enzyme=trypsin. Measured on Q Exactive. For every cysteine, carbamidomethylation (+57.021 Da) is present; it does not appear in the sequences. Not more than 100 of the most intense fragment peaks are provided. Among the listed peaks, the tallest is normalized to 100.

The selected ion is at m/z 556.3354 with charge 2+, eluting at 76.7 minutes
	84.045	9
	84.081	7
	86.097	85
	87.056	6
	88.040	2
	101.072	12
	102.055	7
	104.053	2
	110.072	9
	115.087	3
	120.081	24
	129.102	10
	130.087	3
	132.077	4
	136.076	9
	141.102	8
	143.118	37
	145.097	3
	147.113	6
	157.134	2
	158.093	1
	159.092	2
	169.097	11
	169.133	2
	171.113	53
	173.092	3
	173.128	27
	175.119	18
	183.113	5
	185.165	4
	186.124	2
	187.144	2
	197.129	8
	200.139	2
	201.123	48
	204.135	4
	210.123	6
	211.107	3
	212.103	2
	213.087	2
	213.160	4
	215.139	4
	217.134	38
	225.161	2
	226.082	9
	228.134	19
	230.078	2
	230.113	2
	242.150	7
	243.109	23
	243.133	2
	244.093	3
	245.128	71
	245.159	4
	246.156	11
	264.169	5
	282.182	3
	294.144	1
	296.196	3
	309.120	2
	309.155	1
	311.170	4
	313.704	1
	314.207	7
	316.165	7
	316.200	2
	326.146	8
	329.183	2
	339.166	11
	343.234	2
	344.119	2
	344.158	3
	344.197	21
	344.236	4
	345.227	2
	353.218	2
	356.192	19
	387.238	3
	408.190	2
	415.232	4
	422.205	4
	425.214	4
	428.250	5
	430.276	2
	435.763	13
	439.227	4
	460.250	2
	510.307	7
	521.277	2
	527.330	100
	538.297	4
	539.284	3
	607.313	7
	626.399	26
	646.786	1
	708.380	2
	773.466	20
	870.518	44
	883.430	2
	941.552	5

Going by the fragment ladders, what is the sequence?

A neutral mass of 1110.656 Da follows from the precursor at m/z 556.3354 with charge 2+.

y ladder from the C-terminus, baseline water + proton = 19.018:
y1 175.119: +156.101 = R
y2 246.156: +71.037 = A
y4 430.276: +184.120 = perhaps A + L/I (order unknown)
y5 527.330: +97.054 = P
y6 626.399: +99.069 = V
y7 773.466: +147.067 = F
y8 870.518: +97.052 = P
y9 941.552: +71.034 = A
From the last y ion to the whole peptide (MH+): 170.11 = perhaps A + V, or G + L/I (order unknown)

Take a proton (1.007) as the start and read the b series from the N-terminus:
b2 171.113: +170.106 = perhaps A + V, or G + L/I (order unknown)
b3 242.150: +71.037 = A

So far the sequence reads (170.106 Da)APFVP(184.120 Da)AR, with masses in place of the unread parts.

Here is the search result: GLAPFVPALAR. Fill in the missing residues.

- GL: calculated 170.106, observed 170.106
- AL: calculated 184.121, observed 184.120
The peptide's calculated mass is 1110.655 Da.

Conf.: secure, 99%
Annotated peaks:
| m/z | ion |
|---|---|
| 175.119 | y1 |
| 246.156 | y2 |
| 430.276 | y4 |
| 527.330 | y5 |
| 264.169 | y5^2 |
| 626.399 | y6 |
| 313.704 | y6^2 |
| 773.466 | y7 |
| 387.238 | y7^2 |
| 870.518 | y8 |
| 435.763 | y8^2 |
| 941.552 | y9 |
| 171.113 | b2 |
| 242.150 | b3 |
| 158.093 | y1-NH3 |
| 510.307 | y5-NH3 |
| 143.118 | a2 |
| 141.102 | internal AP-CO |
| 169.097 | internal AP |
| 169.133 | internal VP-CO |
| 197.129 | internal VP |
| 217.134 | internal PF-CO |
| 245.128 | internal PF |
| 282.182 | internal LAP |
| 316.165 | internal APF |
| 344.197 | internal PFV |
| 353.218 | internal PALA |
| 415.232 | internal APFV |
| 86.097 | imm L/I |
| 120.081 | imm F |